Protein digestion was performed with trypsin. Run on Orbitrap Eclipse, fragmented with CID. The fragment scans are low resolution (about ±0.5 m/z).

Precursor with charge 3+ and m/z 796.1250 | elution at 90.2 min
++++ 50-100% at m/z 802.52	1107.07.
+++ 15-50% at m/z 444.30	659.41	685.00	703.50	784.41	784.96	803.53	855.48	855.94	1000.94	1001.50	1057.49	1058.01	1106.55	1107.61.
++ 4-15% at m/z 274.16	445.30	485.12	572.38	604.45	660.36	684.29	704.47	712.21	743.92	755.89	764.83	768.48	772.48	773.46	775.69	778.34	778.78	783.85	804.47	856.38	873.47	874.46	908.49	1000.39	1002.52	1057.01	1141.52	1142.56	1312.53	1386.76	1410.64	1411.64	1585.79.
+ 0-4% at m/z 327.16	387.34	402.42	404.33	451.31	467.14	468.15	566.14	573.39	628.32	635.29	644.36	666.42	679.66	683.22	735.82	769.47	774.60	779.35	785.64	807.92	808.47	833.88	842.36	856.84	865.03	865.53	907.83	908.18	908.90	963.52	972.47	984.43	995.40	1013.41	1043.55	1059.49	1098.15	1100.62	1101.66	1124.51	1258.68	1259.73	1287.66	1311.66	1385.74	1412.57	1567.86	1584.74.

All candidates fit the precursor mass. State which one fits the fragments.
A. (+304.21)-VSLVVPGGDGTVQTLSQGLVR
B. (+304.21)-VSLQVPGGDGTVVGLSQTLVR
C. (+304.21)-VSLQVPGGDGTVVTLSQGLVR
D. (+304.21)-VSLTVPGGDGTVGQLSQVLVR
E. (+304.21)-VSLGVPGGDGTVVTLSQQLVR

Which one? A, (+304.21)-VSLVVPGGDGTVQTLSQGLVR.

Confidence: firm
Fragment ions: 274.16: y2, 387.34: y3, 444.30: y4, 572.38: y5, 659.41: y6, 772.48: y7, 873.47: y8, 1001.50: y9, 1100.62: y10, 1258.68: y12, 404.33: b1, 604.45: b3, 703.50: b4, 802.52: b5, 1385.74: b12, 807.92: b14 2+, 1000.94: b18 2+, 1057.49: b19 2+, 1107.07: b20 2+, 1567.86: y16-NH3, 783.85: y16-H2O 2+, 855.48: y8-H2O or b15-H2O 2+, 445.30: y4 13C, 573.39: y5 13C, 660.36: y6 13C, 704.47: b4 13C, 803.53: b5 13C, 1002.52: y9 13C, 1259.73: y12 13C